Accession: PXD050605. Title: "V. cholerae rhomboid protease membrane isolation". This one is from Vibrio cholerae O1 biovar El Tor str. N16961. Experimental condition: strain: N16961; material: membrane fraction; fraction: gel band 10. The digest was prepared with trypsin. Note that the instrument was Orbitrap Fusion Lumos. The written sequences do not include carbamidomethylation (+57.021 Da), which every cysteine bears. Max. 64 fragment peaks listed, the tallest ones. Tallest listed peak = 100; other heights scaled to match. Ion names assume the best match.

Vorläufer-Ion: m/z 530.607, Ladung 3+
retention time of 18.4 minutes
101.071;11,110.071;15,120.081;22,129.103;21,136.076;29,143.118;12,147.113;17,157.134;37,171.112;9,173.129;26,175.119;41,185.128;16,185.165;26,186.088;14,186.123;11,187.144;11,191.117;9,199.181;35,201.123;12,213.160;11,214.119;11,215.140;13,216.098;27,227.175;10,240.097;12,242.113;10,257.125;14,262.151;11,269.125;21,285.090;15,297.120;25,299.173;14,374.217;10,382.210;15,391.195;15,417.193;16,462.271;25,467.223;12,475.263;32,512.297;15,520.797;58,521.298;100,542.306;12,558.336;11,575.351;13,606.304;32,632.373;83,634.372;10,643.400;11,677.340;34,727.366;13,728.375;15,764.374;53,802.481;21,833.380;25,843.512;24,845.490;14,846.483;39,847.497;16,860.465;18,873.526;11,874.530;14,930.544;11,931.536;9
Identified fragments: {"175.119": "y1", "374.217": "y3", "475.263": "y4", "606.304": "y5", "677.340": "y6", "764.374": "y7", "185.128": "b2", "299.173": "b3", "727.366": "b7", "157.134": "a2", "101.071": "imm. Q"}
Rank 1: AINVNTNVSAMTAQR (99%)
Mods: none
Molecular formula: C64H112N22O23S
Backbone bonds with an ion: 9 of 14
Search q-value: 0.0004
Measured neutral mass: 1588.799 Da
Probably mixed in: QGAGLGLSISR (2+, m/z 529.80): b2 186.088, b3 257.125, y2 262.151, y4 462.271, y5 575.351, y6 632.373, y8 802.481, y10 930.544